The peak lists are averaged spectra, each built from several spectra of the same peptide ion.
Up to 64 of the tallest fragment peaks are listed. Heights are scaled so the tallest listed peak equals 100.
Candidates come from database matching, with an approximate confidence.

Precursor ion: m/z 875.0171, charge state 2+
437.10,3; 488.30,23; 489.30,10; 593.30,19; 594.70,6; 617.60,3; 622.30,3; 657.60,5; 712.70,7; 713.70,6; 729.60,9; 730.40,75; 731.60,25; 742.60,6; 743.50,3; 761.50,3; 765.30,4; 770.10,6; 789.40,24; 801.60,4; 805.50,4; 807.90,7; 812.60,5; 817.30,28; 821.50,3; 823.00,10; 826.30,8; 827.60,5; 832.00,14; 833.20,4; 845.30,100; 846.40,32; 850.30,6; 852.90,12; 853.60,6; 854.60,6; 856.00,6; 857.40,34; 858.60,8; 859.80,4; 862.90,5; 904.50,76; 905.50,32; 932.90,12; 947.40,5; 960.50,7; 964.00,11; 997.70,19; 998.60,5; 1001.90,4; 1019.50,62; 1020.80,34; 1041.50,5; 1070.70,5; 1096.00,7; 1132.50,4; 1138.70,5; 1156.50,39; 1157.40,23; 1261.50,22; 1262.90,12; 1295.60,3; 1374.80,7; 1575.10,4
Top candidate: PILLRPVDDLELTVR
Conf.: firm, 99%
Not ruled out: none
Mods: none | Molecular formula: C79H137N21O23 | Calculated mass: 1748.0196 Da | Backbone bonds with an ion: 9 of 14 | Protein: DNA-directed RNA polymerase subunit alpha (rpoA, P0A7Z4) | Position in protein: 251-265 | Organism: Escherichia coli | Residues whose order the peaks leave open: P6-V7, T13-R15
Peak identities:
| m/z | ion |
|---|---|
| 488.30 | y4+ |
| 730.40 | y6+ |
| 845.30 | y7+ |
| 960.50 | y8+ |
| 1156.50 | y10+ |
| 826.30 | y14++ |
| 437.10 | b4+ |
| 593.30 | b5+ |
| 789.40 | b7+ |
| 904.50 | b8+ |
| 1019.50 | b9+ |
| 1132.50 | b10+ |
| 1261.50 | b11+ |
| 1374.80 | b12+ |
| 1041.50 | y9-H2O+ |
| 1295.60 | y11-NH3+ |
| 817.30 | y14-H2O++ |
| 489.30 | y4+ M+1 |
| 731.60 | y6+ M+1 |
| 846.40 | y7+ M+1 |
| 905.50 | b8+ M+1 |
| 1157.40 | y10+ M+1 |

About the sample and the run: The biological material was derived from Escherichia coli. Fragmentation used: CID. Fragment masses are of low resolution, good to about 0.5 m/z.